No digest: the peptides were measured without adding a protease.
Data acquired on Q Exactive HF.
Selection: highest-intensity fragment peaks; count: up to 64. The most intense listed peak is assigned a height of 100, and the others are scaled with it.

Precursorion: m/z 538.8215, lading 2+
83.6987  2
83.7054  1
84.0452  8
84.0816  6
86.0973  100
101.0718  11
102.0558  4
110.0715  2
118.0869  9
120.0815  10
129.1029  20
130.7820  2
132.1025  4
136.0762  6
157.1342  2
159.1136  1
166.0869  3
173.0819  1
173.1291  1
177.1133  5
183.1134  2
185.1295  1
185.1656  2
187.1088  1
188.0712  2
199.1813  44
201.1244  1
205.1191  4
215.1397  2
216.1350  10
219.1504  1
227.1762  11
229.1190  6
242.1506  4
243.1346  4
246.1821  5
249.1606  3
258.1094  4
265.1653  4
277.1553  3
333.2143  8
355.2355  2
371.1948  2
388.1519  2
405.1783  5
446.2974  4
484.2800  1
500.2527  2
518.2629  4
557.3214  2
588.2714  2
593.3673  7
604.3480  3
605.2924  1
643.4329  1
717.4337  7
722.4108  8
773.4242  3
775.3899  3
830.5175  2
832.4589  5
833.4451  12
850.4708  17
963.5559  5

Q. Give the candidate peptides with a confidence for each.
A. IIQEFLSKV
P(correct): 99%
Other possibilities: n/a

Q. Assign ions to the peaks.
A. 118.0869 = y1, 246.1821 = y2, 333.2143 = y3, 446.2974 = y4, 593.3673 = y5, 722.4108 = y6, 850.4708 = y7, 963.5559 = y8, 227.1762 = b2, 355.2355 = b3, 484.2800 = b4, 215.1397 = y4-NH3 2+, 832.4589 = y7-H2O, 833.4451 = y7-NH3, 199.1813 = a2, 173.1291 = internal LS-CO, 183.1134 = internal LS-H2O, 201.1244 = internal LS, 216.1350 = internal SK, 242.1506 = internal IQ, 258.1094 = internal QE, 371.1948 = internal IQE, 405.1783 = internal QEF, 518.2629 = internal IQEF, 84.0452 = Imm-E-H2O, 84.0816 = Imm-K-NH3, 86.0973 = Imm-L/I, 101.0718 = Imm-Q, 102.0558 = Imm-E, 120.0815 = Imm-F

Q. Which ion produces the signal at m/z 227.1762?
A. That peak, m/z 227.1762, is b2: the first 2 residues (II), charge 1+.

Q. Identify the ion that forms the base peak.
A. m/z 86.0973: Imm-L/I, the immonium ion of leucine or isoleucine.

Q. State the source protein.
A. DNA mismatch repair protein Msh2 (MSH2, P43246), residues 883 to 891.

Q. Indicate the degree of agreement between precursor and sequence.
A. Against the calculated m/z of 538.8211, the error is +0.7 ppm.